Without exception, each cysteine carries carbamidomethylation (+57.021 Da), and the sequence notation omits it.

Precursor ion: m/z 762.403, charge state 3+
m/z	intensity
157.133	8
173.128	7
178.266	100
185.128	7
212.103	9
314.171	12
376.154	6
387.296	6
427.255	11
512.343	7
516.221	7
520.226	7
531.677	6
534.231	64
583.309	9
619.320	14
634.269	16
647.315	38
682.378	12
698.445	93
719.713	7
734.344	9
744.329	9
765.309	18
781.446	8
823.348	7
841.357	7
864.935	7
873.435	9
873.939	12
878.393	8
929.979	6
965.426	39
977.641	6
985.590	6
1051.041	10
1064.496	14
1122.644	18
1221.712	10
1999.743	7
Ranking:
1. ALELLPKVEEVVSLMNEDEK - 99%
Modified residues: none; Calculated mass: 2284.1872 Da; Intensity explained: 34%; Bonds covered: 11 of 19; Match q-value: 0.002; Taxon: Homo sapiens; Measured neutral mass: 2284.187 Da; Order taken from the database: A1-L2, P6-E10, E17-K20
Peak annotations:
157.133	8	a2
173.128	7	?
178.266	100	?
185.128	7	b2
212.103	9	?
314.171	12	b3
376.154	6	?
387.296	6	?
427.255	11	b4
512.343	7	?
516.221	7	?
520.226	7	y4
531.677	6	?
534.231	64	?
583.309	9	int PKVEE
619.320	14	?
634.269	16	y5
647.315	38	?
682.378	12	int PKVEEV
698.445	93	?
719.713	7	?
734.344	9	?
744.329	9	?
765.309	18	y6
781.446	8	?
823.348	7	?
841.357	7	?
864.935	7	?
873.435	9	y15 2+
873.939	12	y15 2+ isotope
878.393	8	y7
929.979	6	y16 2+
965.426	39	y8
977.641	6	?
985.590	6	?
1051.041	10	y18 2+
1064.496	14	y9
1122.644	18	b10
1221.712	10	b11
1999.743	7	?

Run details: Origin (species): Homo sapiens. Crosslinking mass spectrometry was used to map how the IKKbeta kinase docks to a peptide from the disordered C-terminal region of IkBalpha that carries a YDDX motif. Monomeric IKKbeta mixed with the IkB peptide was crosslinked with either EDC or BS3, in replicates. Conditions of this sample: material: recombinant IKKbeta with IkBalpha peptide. Enzyme used for proteolysis: trypsin. The peptides were measured on Orbitrap Fusion Lumos.